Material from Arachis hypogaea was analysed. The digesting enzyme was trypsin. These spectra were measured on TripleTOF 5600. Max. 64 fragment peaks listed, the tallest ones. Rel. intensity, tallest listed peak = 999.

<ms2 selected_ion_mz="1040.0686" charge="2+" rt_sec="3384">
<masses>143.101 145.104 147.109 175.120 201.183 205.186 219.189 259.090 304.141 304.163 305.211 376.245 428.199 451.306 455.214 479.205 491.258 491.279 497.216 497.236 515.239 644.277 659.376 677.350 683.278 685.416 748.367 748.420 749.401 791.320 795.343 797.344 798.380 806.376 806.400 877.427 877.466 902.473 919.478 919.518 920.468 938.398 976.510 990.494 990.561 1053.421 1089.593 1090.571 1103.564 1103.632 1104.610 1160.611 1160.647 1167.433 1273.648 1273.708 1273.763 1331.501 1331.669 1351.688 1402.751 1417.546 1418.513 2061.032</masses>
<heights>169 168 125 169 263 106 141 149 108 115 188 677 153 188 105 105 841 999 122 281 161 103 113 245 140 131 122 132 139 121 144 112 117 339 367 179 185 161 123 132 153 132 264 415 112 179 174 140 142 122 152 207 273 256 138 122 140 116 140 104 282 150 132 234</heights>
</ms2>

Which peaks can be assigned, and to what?
y1 (175.120), y8 (877.427), y9 (976.510), y10 (1089.593), y11 (1160.611), y12 (1273.708), y13 (1402.751), b1 (376.245), b2 (491.279), b3 (677.350), b4 (806.400), b5 (919.478), tag ion (305.211)

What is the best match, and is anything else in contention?
  [+304.2054]-ADWELALVETASNLSR [high]